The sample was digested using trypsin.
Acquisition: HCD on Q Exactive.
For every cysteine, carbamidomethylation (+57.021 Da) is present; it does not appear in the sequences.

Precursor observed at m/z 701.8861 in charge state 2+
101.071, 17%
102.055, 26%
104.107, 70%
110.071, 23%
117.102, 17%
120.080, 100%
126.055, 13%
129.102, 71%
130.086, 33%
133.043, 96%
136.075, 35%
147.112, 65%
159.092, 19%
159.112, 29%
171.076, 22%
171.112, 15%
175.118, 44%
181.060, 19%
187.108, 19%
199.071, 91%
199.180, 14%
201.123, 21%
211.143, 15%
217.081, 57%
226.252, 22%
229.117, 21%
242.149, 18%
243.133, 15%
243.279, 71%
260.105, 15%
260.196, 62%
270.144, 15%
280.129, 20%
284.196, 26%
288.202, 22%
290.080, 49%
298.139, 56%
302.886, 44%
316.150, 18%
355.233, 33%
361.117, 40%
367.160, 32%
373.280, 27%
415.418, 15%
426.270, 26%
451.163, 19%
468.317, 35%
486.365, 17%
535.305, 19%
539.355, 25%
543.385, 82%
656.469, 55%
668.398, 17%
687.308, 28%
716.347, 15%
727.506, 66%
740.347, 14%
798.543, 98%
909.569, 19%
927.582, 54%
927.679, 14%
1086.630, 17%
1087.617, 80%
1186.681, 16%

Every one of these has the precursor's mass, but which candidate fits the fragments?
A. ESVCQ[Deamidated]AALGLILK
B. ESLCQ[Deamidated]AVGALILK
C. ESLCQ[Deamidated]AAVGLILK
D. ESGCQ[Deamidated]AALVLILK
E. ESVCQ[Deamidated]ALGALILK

A, peptide ESVCQ[Deamidated]AALGLILK.

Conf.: 99%
Annotated peaks: 102.055 = a(1); 129.102 = y(1)-H2O; 130.086 = y(1)-NH3; 133.043 = imm C(cam); 147.112 = y(1); 199.071 = b(2)-H2O; 217.081 = b(2); 242.149 = internal ALG; 260.196 = y(2); 284.196 = internal LGL; 298.139 = b(3)-H2O; 316.150 = b(3); 355.233 = internal ALGL; 361.117 = internal CQ[Deamidated]A; 373.280 = y(3); 486.365 = y(4); 543.385 = y(5); 656.469 = y(6); 727.506 = y(7); 798.543 = y(8); 927.582 = y(9); 1087.617 = y(10); 1186.681 = y(11)